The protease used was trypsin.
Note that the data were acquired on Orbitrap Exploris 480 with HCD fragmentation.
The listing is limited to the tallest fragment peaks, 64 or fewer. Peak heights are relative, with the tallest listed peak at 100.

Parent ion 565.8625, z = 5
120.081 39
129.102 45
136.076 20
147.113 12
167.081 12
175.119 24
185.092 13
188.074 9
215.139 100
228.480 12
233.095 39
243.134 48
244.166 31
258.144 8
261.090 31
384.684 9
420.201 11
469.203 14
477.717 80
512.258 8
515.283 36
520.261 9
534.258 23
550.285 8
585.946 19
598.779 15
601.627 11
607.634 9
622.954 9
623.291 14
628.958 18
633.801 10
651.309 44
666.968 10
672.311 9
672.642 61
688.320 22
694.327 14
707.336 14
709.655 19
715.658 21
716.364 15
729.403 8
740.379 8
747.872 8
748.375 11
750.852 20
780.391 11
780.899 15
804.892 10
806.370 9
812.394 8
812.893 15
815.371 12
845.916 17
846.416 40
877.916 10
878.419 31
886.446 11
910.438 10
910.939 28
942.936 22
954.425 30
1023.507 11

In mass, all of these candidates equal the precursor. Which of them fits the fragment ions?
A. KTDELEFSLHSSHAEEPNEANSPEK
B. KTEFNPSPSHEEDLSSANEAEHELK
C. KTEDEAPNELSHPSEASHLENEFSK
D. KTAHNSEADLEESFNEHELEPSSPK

The answer is D, KTAHNSEADLEESFNEHELEPSSPK. The number of matched b and y ions is 1 for A, 2 for B, 2 for C and 17 for D.

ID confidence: 0.99
Matched peaks:
  120.081 F immonium
  129.102 y1-18
  147.113 y1
  244.166 y2
  258.144 y5^2+
  384.684 b7^2+
  420.201 b8^2+
  469.203 b9-17^2+
  477.717 b9^2+
  512.258 y9^2+
  515.283 y5
  534.258 b10^2+
  598.779 b11^2+
  633.801 y11^2+
  707.336 y12^2+
  740.379 y7-17
  750.852 y13^2+
  806.370 y14-18^2+
  815.371 y14^2+
  886.446 y8
  954.425 b9
  1023.507 y9